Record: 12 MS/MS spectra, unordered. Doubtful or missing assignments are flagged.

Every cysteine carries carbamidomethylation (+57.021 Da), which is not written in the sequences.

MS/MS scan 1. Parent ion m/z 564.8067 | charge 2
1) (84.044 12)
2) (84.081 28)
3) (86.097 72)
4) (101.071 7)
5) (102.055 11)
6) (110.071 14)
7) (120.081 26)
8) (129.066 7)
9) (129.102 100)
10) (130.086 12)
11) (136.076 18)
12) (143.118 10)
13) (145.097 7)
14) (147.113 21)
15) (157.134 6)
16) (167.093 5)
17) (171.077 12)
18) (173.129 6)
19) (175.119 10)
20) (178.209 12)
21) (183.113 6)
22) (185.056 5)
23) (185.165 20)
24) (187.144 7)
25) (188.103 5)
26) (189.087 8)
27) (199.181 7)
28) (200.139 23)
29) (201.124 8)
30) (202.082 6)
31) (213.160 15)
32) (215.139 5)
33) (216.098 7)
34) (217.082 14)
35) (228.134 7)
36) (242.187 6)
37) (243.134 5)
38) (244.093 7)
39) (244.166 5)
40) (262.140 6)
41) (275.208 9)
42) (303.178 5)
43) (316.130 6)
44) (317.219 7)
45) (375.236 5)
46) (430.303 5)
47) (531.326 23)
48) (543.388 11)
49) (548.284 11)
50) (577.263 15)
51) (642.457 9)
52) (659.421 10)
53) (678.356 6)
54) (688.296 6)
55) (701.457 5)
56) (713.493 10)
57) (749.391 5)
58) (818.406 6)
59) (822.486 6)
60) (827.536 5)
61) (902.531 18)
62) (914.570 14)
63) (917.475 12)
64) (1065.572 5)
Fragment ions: -
Best hit: no confident match

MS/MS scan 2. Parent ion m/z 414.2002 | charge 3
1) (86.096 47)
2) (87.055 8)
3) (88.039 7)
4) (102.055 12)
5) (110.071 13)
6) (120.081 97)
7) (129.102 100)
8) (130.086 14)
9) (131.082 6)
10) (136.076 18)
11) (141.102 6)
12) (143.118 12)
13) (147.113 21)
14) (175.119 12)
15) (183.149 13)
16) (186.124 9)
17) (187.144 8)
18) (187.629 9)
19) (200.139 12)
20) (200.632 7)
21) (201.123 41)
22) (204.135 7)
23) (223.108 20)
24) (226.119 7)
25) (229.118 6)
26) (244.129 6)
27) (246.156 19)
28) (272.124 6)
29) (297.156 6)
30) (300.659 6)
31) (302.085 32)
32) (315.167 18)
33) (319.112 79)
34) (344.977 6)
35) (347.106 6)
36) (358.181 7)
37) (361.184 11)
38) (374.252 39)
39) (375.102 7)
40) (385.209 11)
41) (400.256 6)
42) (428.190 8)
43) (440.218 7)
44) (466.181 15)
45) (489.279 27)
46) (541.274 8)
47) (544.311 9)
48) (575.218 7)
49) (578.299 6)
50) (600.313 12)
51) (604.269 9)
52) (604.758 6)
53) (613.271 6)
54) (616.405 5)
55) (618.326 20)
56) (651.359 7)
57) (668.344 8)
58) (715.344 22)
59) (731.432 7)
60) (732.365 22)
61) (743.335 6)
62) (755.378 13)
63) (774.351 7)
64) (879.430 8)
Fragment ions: 86.096 imm(L/I) | 88.039 imm(D) | 136.076 imm(Y) | 175.119 y1 | 201.123 b2 | 246.156 y2 | 361.184 y3 | 489.279 y4
Best hit: LSCDYIKDAR, probability 90%

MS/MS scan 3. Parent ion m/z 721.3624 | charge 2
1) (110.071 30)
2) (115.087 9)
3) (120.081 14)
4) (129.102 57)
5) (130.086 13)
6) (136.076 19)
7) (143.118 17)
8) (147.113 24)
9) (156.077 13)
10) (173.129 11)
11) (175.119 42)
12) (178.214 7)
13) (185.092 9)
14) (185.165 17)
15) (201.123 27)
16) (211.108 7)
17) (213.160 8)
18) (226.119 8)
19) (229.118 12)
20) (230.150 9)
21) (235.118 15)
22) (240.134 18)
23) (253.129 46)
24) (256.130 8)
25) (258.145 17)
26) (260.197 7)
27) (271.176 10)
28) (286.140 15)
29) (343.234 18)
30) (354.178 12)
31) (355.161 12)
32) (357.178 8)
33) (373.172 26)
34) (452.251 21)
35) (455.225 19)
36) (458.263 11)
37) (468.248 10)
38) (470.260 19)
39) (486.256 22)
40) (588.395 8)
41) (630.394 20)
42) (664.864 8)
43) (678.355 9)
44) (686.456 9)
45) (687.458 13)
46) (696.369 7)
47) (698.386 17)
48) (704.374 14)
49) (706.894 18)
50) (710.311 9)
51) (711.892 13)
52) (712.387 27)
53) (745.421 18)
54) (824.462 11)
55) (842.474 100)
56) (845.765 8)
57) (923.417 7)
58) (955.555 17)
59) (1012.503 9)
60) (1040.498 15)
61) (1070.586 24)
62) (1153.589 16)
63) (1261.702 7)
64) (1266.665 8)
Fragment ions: 175.119 y1 | 230.150 a2 | 240.134 b2-18 | 258.145 b2 | 286.140 y2-18 | 355.161 b3-18 | 357.178 b6-17^2+ | 373.172 b3 | 458.263 a4 | 468.248 b4-18 | 486.256 b4 | 712.387 b6-18 | 745.421 y6-98
Best hit: KEN(+0.98)ILMIS(+79.97)KER, probability 95%

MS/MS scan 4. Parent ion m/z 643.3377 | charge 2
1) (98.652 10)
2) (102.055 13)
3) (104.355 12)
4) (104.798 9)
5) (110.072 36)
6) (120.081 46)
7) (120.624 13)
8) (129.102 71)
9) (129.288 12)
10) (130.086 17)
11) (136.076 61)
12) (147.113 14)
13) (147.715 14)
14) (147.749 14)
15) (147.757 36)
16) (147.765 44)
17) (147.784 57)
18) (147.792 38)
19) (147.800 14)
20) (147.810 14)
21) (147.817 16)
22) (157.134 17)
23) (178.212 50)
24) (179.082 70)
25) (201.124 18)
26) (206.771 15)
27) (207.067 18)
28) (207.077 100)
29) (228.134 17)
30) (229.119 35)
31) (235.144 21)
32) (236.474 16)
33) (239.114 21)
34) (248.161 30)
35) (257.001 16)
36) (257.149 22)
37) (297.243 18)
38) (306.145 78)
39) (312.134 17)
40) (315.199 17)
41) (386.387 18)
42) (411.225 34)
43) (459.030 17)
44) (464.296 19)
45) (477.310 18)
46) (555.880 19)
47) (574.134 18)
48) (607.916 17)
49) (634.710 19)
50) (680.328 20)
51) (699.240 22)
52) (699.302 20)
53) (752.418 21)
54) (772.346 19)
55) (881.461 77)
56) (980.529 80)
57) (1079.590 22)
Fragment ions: 102.055 imm(E) | 129.102 y1-18 | 130.086 y1-17 | 136.076 imm(Y) | 147.113 y1 | 248.161 y2 | 411.225 y3 | 752.418 y6 | 881.461 y7 | 980.529 y8 | 1079.590 y9
Best hit: (+42.01)-YVVEVLEYTK selected as M+1, probability 90%

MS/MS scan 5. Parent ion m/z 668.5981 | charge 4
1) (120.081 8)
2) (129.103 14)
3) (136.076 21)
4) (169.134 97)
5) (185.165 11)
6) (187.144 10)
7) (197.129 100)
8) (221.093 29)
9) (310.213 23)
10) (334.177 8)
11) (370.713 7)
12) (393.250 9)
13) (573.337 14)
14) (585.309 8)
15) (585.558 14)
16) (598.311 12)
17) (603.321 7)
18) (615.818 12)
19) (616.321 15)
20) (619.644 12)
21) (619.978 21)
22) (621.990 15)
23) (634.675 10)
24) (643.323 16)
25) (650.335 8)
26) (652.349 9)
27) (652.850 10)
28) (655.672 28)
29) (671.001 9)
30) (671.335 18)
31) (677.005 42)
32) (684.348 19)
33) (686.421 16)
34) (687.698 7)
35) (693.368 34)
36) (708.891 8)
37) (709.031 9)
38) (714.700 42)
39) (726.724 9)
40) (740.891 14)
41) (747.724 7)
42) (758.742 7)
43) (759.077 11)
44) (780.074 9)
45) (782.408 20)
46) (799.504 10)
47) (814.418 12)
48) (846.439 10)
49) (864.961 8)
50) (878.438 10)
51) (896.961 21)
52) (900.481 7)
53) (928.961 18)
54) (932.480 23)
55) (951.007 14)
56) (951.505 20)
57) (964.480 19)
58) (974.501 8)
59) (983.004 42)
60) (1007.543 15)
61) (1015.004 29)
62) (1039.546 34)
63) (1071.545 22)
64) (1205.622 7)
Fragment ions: 136.076 imm(Y) | 221.093 b2 | 310.213 int. IPV | 334.177 b3 | 370.713 y6^2+ | 585.309 y20^4+ | 585.558 y20^4+ isotope | 615.818 y10^2+ | 616.321 y10^2+ isotope | 619.644 y15^3+ | 619.978 y15^3+ isotope | 643.323 y16^3+ | 652.349 y11-64^2+ | 652.850 y11-64^2+ isotope | 677.005 y17^3+ | 684.348 y11^2+ | 708.891 y12-64^2+ | 714.700 y18^3+ | 740.891 y12^2+ | 747.724 y19^3+ | 780.074 y20^3+ | 846.439 y14-64^2+ | 878.438 y14^2+ | 896.961 y15-64^2+ | 928.961 y15^2+ | 932.480 y16-64^2+ | 964.480 y16^2+ | 983.004 y17-64^2+ | 1015.004 y17^2+ | 1039.546 y18-64^2+ | 1071.545 y18^2+
Best hit: YGIPVITATQM(+15.99)LHTM(+15.99)IENPRPTR, probability 99%

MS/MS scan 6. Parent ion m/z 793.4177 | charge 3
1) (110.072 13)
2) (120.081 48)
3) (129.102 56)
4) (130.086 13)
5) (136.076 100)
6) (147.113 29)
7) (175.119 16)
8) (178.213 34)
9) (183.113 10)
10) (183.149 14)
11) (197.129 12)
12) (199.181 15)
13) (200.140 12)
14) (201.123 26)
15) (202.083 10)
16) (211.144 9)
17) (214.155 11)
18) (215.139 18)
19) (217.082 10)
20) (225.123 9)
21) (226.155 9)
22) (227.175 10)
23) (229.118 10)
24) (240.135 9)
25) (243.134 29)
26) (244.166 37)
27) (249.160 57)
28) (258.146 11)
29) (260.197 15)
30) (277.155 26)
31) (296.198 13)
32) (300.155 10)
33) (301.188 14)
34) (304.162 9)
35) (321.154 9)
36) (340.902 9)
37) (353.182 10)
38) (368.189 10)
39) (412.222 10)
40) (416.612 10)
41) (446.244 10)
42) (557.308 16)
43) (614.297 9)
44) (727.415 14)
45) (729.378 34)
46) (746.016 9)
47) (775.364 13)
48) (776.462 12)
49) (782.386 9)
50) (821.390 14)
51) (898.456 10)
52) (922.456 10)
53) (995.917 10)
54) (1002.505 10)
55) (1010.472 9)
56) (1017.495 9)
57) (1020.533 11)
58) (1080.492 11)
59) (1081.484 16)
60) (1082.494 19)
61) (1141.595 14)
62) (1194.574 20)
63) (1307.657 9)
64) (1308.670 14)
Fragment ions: -
Best hit: not identified

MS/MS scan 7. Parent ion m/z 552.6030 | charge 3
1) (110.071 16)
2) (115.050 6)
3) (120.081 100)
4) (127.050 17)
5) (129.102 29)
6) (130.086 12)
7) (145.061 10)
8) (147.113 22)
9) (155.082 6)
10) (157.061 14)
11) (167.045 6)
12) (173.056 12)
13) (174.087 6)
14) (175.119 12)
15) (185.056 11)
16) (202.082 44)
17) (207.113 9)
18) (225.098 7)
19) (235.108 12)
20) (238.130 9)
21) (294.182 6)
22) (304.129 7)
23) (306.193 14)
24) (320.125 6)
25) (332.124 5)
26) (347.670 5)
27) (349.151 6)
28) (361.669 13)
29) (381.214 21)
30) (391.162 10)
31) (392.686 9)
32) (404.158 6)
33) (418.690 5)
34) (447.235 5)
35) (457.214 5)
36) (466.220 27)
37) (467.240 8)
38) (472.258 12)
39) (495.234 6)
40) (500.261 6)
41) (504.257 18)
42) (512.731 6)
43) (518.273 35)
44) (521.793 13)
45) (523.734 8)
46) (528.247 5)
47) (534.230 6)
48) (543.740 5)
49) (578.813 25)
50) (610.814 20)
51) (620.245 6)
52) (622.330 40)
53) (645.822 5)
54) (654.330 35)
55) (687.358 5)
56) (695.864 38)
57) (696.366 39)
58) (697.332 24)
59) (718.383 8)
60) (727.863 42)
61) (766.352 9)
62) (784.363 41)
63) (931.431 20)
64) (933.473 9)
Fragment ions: -
Best hit: no confident match

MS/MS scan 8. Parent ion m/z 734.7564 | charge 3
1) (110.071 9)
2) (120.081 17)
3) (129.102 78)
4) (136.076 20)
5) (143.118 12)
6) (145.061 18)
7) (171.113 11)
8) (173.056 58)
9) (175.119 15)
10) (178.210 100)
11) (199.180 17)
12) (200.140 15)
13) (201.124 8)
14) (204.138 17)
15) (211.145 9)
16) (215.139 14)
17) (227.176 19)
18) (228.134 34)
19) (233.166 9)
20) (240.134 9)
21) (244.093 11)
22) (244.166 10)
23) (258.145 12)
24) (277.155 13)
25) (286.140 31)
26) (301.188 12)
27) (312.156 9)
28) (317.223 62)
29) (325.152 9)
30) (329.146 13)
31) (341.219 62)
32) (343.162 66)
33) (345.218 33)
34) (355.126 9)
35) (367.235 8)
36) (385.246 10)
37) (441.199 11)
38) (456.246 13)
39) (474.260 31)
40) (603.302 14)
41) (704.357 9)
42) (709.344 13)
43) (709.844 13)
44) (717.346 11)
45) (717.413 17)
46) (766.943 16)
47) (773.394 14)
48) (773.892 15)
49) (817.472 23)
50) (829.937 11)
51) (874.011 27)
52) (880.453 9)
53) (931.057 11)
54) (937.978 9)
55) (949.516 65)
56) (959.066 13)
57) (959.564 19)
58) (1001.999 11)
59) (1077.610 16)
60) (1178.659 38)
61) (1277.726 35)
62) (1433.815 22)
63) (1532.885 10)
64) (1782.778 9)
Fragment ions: 120.081 imm(F) | 129.102 y1-18 | 240.134 int. TVG-18 | 244.166 y2 | 258.145 int. TVG | 301.188 y3 | 385.246 int. GILT | 717.413 y13^2+ | 766.943 y14^2+ | 817.472 y15^2+ | 874.011 y16^2+ | 949.516 y8 | 959.066 y18^2+ | 959.564 y18^2+ isotope | 1077.610 y9 | 1178.659 y10 | 1277.726 y11 | 1433.815 y13 | 1532.885 y14
Best hit: (+42.01)-ELGILTVGVVTKPFKFEGPK selected as M+1, probability 99%

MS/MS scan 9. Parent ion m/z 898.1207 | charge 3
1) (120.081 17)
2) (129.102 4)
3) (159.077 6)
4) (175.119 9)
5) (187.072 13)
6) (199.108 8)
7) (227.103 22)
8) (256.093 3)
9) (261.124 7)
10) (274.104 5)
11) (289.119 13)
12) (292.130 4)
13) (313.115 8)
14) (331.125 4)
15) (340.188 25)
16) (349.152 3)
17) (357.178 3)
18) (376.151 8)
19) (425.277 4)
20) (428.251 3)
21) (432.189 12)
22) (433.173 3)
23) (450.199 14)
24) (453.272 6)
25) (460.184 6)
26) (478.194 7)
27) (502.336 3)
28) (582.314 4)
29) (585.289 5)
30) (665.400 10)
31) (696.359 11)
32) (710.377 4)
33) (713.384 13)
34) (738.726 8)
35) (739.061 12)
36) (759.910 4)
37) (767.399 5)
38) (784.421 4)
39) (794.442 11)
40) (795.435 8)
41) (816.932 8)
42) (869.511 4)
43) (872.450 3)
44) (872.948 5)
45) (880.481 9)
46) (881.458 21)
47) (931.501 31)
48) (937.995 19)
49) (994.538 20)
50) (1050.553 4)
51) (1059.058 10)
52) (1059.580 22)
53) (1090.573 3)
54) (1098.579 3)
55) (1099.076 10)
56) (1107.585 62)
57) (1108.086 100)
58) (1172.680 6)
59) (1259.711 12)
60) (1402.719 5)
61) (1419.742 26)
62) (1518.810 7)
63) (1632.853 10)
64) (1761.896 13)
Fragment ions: 120.081 imm(F) | 159.077 a2 | 175.119 y1 | 187.072 b2 | 199.108 int. PE-28 | 227.103 int. PE | 256.093 b3-18 | 274.104 b3 | 292.130 int. SGF | 313.115 b4-18 | 331.125 b4 | 340.188 int. PEL | 357.178 int. IEN | 450.199 a5 | 453.272 int. PELI | 460.184 b5-18 | 478.194 b5 | 502.336 y4 | 582.314 int. PELIE | 665.400 y5 | 696.359 int. PELIEN | 710.377 y11^2+ | 759.910 y12^2+ | 794.442 y6 | 795.435 y6 isotope | 816.932 y13^2+ | 872.948 y14-17^2+ | 881.458 y14^2+ | 931.501 y7 | 937.995 y15^2+ | 994.538 y16^2+ | 1050.553 y17-17^2+ | 1059.058 y17^2+ | 1098.579 y18-18^2+ | 1099.076 y18-17^2+ | 1107.585 y18^2+ | 1108.086 y18^2+ isotope | 1172.680 y9 | 1259.711 y10 | 1402.719 y11-17 | 1419.742 y11 | 1518.810 y12 | 1632.853 y13 | 1761.896 y14
Best hit: GESGFPELIENVCSLKHEYTLIR selected as M+1, probability 99%

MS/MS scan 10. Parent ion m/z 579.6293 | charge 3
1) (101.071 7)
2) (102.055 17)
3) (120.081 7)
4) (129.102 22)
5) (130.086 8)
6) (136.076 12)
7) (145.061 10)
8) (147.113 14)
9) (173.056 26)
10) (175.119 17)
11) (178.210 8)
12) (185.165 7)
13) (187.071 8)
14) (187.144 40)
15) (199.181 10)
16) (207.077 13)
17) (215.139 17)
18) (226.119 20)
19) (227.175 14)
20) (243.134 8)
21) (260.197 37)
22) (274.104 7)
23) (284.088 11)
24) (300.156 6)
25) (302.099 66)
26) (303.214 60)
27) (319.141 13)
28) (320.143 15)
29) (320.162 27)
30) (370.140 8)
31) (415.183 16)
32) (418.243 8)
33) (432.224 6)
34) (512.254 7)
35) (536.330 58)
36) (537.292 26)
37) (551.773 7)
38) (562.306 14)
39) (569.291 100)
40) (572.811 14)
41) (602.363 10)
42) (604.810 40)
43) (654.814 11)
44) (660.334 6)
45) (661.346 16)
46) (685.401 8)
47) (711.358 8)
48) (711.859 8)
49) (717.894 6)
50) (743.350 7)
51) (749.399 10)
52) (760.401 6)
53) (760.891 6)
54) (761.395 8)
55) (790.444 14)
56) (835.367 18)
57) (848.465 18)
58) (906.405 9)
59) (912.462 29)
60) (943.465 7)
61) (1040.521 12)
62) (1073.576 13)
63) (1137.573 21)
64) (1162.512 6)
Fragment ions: 101.071 imm(Q) | 102.055 imm(E) | 136.076 imm(Y) | 145.061 a2 | 173.056 b2 | 175.119 y1 | 187.071 int. GE | 199.181 int. LL-28 | 215.139 int. EL-28 | 226.119 int. PQ | 227.175 int. LL | 243.134 int. EL | 274.104 a3 | 284.088 b3-18 | 300.156 int. GEL | 302.099 b3 | 303.214 y2 | 415.183 b4 | 418.243 y3 | 512.254 y8-17^2+ | 537.292 y9-64^2+ | 569.291 y9^2+ | 572.811 y10-64^2+ | 602.363 y5 | 604.810 y10^2+ | 661.346 y11^2+ | 685.401 y6-64 | 717.894 y12^2+ | 749.399 y6 | 848.465 y7-64 | 912.462 y7 | 1040.521 y8 | 1073.576 y9-64 | 1137.573 y9
Best hit: DGELLAPQYM(+15.99)AIDKR selected as M+1, probability 99%

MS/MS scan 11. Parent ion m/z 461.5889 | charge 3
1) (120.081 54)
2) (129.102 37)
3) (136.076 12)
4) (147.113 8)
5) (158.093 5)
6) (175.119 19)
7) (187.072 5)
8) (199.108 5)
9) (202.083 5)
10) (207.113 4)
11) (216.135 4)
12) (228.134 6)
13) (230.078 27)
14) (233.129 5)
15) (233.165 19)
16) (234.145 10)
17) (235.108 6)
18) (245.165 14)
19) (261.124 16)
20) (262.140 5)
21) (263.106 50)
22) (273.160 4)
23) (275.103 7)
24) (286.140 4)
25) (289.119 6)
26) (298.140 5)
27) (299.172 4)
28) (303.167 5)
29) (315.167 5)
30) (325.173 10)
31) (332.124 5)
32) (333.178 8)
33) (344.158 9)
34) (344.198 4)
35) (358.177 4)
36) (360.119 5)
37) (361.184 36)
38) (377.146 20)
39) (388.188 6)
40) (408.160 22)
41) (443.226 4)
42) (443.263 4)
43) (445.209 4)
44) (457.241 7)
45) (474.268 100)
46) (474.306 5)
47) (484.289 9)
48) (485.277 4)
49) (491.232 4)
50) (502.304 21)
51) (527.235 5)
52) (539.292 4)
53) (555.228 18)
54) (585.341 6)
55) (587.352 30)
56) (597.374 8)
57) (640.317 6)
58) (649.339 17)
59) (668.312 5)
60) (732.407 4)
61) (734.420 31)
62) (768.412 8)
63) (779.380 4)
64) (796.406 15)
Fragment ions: 120.081 imm(F) | 136.076 imm(Y) | 158.093 y1-17 | 175.119 y1 | 187.072 int. GE | 233.129 int. PY-28 | 261.124 int. PY | 325.173 b5^2+ | 344.158 y3-17 | 361.184 y3 | 408.160 int. PYM(+15.99) | 457.241 y4-17 | 474.268 y4 | 474.306 a4 | 484.289 b4-18 | 485.277 b4-17 | 502.304 b4 | 555.228 int. PYM(+15.99)F | 585.341 b5-64 | 587.352 y5 | 649.339 b5 | 668.312 int. PYM(+15.99)FI | 732.407 b6-64 | 734.420 y6 | 768.412 a6 | 779.380 b6-17 | 796.406 b6
Best hit: KIPYM(+15.99)FIIGER, probability 99%

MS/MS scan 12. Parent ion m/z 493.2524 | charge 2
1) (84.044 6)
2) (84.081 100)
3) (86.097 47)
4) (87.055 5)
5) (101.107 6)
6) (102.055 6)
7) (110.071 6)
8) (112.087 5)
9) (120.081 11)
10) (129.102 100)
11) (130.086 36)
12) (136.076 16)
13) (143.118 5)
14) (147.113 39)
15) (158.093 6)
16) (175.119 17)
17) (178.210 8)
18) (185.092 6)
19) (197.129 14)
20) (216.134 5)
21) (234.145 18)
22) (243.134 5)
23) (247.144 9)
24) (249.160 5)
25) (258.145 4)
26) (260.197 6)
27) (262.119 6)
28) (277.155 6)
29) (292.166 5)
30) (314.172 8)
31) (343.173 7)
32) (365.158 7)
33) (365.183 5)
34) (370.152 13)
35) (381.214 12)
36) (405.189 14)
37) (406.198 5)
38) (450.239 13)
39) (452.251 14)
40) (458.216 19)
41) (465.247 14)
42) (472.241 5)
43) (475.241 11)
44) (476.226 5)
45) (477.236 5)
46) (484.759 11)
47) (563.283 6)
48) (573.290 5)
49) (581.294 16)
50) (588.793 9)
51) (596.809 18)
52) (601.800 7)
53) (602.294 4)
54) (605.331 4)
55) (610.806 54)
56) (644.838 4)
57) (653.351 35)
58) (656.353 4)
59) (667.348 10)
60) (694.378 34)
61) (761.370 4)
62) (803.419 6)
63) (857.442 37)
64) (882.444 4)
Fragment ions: 84.044 imm(E-18) | 84.081 imm(K-17) | 101.107 imm(K) | 102.055 imm(E) | 120.081 imm(F) | 129.102 y1-18 | 130.086 y1-17 | 143.118 a1 | 147.113 y1 | 216.134 y2-18 | 234.145 y2 | 258.145 b2 | 381.214 y3 | 452.251 y4 | 563.283 y5-18 | 581.294 y5
Best hit: (+42.01)-KSFEAFSK, probability 99%

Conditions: Species sampled: Borreliella burgdorferi.